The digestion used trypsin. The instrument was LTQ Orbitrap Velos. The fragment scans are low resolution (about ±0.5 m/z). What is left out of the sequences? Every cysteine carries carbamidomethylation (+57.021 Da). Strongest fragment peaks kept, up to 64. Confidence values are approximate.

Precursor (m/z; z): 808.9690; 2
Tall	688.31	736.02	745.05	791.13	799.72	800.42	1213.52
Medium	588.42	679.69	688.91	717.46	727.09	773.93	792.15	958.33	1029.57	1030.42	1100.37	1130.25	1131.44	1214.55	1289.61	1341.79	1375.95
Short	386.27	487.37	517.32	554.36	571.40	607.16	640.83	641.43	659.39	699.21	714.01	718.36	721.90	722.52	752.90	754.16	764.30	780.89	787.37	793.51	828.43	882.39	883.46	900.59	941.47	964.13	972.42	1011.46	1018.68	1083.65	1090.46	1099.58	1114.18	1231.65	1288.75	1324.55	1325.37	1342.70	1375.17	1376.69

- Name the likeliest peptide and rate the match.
  KISGTTALQEALKEK (prob. 0.99)

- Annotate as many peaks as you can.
  517.32 [y4], 717.46 [y6], 958.33 [y8], 1231.65 [y11], 1288.75 [y12], 1375.95 [y13], 688.31 [y13++], 745.05 [y14++], 487.37 [b5], 659.39 [b7], 900.59 [b9], 1213.52 [b12], 1341.79 [b13], 828.43 [y7-NH3], 941.47 [y8-NH3], 641.43 [b7-H2O], 882.39 [b9-H2O], 883.46 [b9-NH3], 1083.65 [b11-NH3], 588.42 [y5 or b6], 736.02 [b14++ or y14-H2O++], 1011.46 [b10-H2O or y9-H2O], 1029.57 [y9 or b10], 800.42 [precursor-H2O++], 718.36 [y6 isotope], 1214.55 [b12 isotope], 1342.70 [b13 isotope]

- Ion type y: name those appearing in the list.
  y4, y6, y8, y11, y12, y13 and y14.

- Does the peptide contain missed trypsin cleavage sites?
  2 skipped, after K1 and K13.